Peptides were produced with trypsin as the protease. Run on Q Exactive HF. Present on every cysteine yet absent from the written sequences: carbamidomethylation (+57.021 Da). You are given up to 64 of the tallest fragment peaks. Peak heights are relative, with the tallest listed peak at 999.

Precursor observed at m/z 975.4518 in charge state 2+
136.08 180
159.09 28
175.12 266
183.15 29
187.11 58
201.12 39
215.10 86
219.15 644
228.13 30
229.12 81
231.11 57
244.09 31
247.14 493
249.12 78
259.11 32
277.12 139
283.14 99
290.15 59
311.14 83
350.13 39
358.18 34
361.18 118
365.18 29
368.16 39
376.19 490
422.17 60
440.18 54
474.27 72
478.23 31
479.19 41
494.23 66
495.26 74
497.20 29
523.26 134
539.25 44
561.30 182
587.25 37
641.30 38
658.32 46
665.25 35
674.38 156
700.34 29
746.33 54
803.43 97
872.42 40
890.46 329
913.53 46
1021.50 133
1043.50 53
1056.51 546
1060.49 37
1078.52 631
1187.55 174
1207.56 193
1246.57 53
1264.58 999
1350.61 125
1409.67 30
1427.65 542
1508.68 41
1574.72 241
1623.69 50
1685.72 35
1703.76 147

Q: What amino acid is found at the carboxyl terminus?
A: Arginine, written R.

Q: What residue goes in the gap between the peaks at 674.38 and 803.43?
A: They sit 129.05 apart, and that matches glutamate (E) (residue mass 129.04).

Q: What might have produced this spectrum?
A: FVEFYGEGMSELSLADR, probability 99%

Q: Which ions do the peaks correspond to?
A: 136.08 is Y immonium, 175.12 is y1+, 201.12 is internal LS, 219.15 is a2+, 229.12 is internal VE, 244.09 is internal GEG, 247.14 is b2+, 249.12 is internal EF-CO, 259.11 is internal EF-H2O, 277.12 is internal EF, 283.14 is internal FY-CO, 290.15 is y2+, 311.14 is internal FY, 350.13 is internal YGE, 358.18 is b3-H2O+, 361.18 is y3+, 368.16 is internal FYG, 376.19 is b3+, 422.17 is internal EFY-H2O, 440.18 is internal EFY, 474.27 is y4+, 495.26 is a4+, 497.20 is internal EFYG, 523.26 is b4+, 539.25 is internal VEFY, 561.30 is y5+, 674.38 is y6+, 803.43 is y7+, 890.46 is y8+, 1021.50 is y9+, 1078.52 is y10+, 1207.56 is y11+, 1246.57 is y12-H2O+, 1264.58 is y12+, 1427.65 is y13+, 1574.72 is y14+, 1703.76 is y15+

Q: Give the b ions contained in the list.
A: b2, b3 and b4.